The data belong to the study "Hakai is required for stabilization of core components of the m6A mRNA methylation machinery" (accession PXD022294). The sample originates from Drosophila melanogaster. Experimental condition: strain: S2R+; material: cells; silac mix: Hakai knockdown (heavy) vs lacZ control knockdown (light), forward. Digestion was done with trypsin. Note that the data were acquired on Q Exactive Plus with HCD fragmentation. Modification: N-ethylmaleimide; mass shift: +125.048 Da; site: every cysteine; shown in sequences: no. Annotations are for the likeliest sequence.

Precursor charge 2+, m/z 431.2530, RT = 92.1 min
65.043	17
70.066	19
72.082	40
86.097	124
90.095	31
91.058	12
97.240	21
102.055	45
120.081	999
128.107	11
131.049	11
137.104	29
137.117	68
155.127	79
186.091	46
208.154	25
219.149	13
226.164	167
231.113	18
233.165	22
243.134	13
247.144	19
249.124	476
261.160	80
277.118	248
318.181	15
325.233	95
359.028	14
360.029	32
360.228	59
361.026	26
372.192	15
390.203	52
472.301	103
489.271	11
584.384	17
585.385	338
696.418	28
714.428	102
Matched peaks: 155.13 -> y1+; 226.16 -> y2+; 325.23 -> y3+; 472.30 -> y4+; 585.39 -> y5+; 714.43 -> y6+; 277.12 -> b2+; 390.20 -> b3+; 137.12 -> y1-H2O+; 208.15 -> y2-H2O+; 696.42 -> y6-H2O+; 372.19 -> b3-H2O+; 249.12 -> a2+; 219.15 -> internal FV-CO; 233.17 -> internal LF-CO; 243.13 -> internal EL; 247.14 -> internal FV; 261.16 -> internal LF; 318.18 -> internal FVA; 360.23 -> internal LFV; 489.27 -> internal ELFV; 72.08 -> immonium V; 86.10 -> immonium L/I; 102.06 -> immonium E; 120.08 -> immonium F
Leading candidate: FELFVAK(+8), very strong
Elemental formula: C37[13C]6H64N6[15N]2O10
Theoretical neutral mass: 860.4887 Da
Share of listed intensity explained: 91%
Backbone bonds with an ion: 6 of 6
Order taken from the database: none